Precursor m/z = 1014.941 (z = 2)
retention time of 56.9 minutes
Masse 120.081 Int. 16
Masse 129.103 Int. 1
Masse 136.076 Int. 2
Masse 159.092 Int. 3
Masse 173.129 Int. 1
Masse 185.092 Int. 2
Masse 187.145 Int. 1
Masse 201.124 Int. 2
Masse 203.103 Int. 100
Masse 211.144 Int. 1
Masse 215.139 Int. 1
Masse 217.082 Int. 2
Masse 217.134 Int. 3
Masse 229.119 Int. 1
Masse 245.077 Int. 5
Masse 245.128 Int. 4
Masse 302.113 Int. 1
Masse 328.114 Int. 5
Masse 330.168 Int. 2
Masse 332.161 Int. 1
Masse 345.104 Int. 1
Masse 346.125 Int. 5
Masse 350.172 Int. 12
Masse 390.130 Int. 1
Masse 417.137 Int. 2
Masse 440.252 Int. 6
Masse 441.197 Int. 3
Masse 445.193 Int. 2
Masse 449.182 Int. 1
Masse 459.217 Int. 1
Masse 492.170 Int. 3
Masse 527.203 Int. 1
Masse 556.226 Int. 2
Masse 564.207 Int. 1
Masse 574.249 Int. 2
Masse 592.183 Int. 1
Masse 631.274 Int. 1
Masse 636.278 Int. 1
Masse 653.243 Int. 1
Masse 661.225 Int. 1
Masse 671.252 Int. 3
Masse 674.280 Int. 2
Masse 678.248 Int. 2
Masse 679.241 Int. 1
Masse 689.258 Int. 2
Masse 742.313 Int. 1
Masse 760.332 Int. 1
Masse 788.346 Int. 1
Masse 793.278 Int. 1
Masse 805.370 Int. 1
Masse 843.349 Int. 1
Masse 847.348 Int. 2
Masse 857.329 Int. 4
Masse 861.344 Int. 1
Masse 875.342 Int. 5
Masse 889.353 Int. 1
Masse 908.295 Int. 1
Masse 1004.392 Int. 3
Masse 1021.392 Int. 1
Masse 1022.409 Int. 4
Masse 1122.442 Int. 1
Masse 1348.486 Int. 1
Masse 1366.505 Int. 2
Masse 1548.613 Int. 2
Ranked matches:
#1 DETLDDWFDNDLSLFPS: 99%
Modifications: none
Chemical formula: C91H125N19O34
From protein: Heat shock protein 26 (HSP26, P15992)
Position in protein: 67-83
Organism: Saccharomyces cerevisiae
Peak assignments:
203.103  y2
350.172  y3
245.077  b2
346.125  b3
689.258  b6
875.342  b7
1022.409  b8
1366.505  b11
185.092  y2-H2O
332.161  y3-H2O
328.114  b3-H2O
441.197  b4-H2O
556.226  b5-H2O
671.252  b6-H2O
857.329  b7-H2O
1004.392  b8-H2O
1548.613  b13-H2O
217.082  a2
847.348  a7
173.129  internal LS-CO
187.145  internal TL-CO
201.124  internal LS
215.139  internal TL
217.134  internal FP-CO
229.119  internal LD
245.128  internal FP
302.113  internal DW
330.168  internal TLD
345.104  internal DND
445.193  internal TLDD
449.182  internal DWF
492.170  internal FDND
564.207  internal DDWF
120.081  imm F
159.092  imm W

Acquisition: The sample analysed here came from Saccharomyces cerevisiae. Cleaved with trypsin. Fragment spectra were generated by HCD and measured on Q Exactive HF.